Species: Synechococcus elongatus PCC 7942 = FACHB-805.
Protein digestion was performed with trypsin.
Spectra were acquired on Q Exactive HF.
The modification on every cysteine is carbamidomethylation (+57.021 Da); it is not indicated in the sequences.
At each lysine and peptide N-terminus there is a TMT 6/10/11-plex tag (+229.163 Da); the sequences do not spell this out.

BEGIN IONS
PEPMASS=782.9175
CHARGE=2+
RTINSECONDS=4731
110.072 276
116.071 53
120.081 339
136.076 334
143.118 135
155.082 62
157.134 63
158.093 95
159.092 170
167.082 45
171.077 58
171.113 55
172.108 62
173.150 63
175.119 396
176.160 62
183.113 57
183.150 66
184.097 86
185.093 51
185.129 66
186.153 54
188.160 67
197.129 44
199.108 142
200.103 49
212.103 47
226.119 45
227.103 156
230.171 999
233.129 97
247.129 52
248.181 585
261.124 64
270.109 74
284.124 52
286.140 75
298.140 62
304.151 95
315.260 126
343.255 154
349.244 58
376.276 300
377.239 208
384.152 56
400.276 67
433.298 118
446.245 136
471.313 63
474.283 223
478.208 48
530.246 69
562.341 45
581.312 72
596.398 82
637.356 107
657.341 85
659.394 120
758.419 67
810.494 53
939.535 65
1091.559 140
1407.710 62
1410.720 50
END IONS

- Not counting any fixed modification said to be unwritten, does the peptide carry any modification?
  Negative.

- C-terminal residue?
  The residue is arginine (R).

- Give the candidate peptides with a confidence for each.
  1) LQGTEFADWLR: 99%

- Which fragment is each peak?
  imm. F (120.081); y(1)-NH3 (158.093); imm. W (159.092); y(1) (175.119); whole tag (230.171); a(1) (315.260); b(1) (343.255); b(2) (471.313); y(3) (474.283); b(5) (758.419); b(8) (1091.559)

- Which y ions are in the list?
  y1 and y3.

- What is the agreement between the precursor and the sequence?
  The calculated value is m/z 782.9197, and the resulting error is -2.8 ppm.

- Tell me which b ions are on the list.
  b1, b2, b5 and b8.

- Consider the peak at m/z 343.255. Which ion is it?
  Assignment for m/z 343.255: b(1), i.e. the first residue (L), charge 1+.